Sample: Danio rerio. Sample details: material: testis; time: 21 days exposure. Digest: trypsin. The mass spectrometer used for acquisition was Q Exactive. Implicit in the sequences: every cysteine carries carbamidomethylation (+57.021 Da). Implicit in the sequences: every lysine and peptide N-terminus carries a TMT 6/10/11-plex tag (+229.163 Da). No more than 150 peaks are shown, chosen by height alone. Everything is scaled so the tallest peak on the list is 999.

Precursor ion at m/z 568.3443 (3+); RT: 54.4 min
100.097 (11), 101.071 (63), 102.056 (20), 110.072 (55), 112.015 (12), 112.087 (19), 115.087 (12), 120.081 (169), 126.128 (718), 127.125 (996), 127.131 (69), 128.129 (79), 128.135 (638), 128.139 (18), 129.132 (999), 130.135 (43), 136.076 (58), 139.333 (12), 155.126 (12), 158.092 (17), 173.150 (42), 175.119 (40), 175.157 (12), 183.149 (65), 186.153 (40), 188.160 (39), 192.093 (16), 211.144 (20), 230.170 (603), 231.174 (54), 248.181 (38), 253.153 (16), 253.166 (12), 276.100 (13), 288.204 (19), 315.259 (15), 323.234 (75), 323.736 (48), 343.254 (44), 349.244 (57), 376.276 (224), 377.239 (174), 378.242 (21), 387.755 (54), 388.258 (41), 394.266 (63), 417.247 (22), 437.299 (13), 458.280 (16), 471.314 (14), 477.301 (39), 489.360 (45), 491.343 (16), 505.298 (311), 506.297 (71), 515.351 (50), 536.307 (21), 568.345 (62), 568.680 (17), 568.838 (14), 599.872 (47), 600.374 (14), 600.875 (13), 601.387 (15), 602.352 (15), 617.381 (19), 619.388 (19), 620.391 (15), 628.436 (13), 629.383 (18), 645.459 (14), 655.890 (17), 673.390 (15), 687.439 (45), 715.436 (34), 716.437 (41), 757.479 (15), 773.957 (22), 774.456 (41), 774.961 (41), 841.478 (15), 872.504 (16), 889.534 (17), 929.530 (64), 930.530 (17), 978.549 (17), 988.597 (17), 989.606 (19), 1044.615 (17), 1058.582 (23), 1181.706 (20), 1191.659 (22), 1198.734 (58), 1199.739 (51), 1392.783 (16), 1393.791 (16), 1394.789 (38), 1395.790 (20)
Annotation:
mz,ion
101.071,Q immonium
102.056,E immonium
112.087,R-NH3 immonium
120.081,F immonium
126.128,tag reporter
127.125,tag reporter
127.131,tag reporter
128.129,tag reporter
128.135,tag reporter
128.139,tag reporter
129.132,tag reporter
130.135,tag reporter
183.149,int. PI-CO
211.144,int. PI
230.170,tag ion
231.174,tag ion M+1
323.234,y3 2+
323.736,y3 2+ M+1
349.244,a1
376.276,y1
377.239,b1
378.242,b1 M+1
387.755,y4 2+
388.258,y4 2+ M+1
477.301,a2
505.298,b2
506.297,b2 M+1
515.351,y2-NH3
568.345,precursor 3+
568.680,precursor 3+ M+1
599.872,y8 2+
600.374,y8 2+ M+1
600.875,y8 2+ M+2
602.352,b3
628.436,y3-NH3
645.459,y3
687.439,a4
715.436,b4
757.479,y4-NH3
872.504,y5-NH3
889.534,y5
929.530,b6
930.530,b6 M+1
988.597,y6
989.606,y6 M+1
1058.582,b7
1181.706,y8-NH3
1198.734,y8
1199.739,y8 M+1
Interpretation: FQPIVDELRK, 0.99
PTMs: only the fixed ones | Molecular formula: C73[13C]8H133N17[15N]2O20 | Precursor mass error: -4.3 ppm | Intensity explained: 84% | Backbone bonds with an ion: 8 of 9 | Measured neutral mass: 1702.011 Da | Order not shown by the fragments: L8-R9